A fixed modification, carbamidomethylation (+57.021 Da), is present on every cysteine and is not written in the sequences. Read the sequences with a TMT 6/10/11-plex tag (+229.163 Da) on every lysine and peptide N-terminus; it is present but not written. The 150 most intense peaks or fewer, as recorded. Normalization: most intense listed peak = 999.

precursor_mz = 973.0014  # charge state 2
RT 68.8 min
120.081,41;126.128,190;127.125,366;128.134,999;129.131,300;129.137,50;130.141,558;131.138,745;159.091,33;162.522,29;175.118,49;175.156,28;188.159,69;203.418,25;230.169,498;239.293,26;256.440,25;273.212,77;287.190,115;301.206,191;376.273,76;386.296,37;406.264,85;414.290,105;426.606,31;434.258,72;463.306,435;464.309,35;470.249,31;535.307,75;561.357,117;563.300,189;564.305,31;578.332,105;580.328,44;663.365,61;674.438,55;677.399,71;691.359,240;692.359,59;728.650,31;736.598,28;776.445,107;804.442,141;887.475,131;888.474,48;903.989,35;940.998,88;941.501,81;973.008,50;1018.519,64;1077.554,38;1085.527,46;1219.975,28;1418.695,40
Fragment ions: 128.13 tag reporter, 131.14 tag reporter, 130.14 tag reporter, 230.17 tag ion, 463.31 y2, 127.13 tag reporter, 129.13 tag reporter, 691.36 b4, 126.13 tag reporter, 563.30 b3, 804.44 b5, 887.48 b6-CH4SO, 287.19 b1, 776.45 a5, 578.33 y3, 941.00 precursor-CH4SO++, 406.26 a2, 941.50 precursor-CH4SO++ M+1, 376.27 y1, 535.31 a3, 434.26 b2, 677.40 y4, 1018.52 b7-CH4SO, 663.37 a4, 692.36 b4 M+1, 129.14 tag reporter, 888.47 b6-CH4SO M+1, 120.08 imm(F), 1418.70 b10-CH4SO, 1077.55 y7-CH4SO, 464.31 y2 M+1, 159.09 imm(W), 564.31 b3 M+1
Sequence: GFEQLM[Oxidation]MWVDSK
Match confidence: tentative
Could also be: GFEQLMM[Oxidation]WVDSK - tentative
Precursor neutral mass: 1943.988 Da

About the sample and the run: The protease here was trypsin.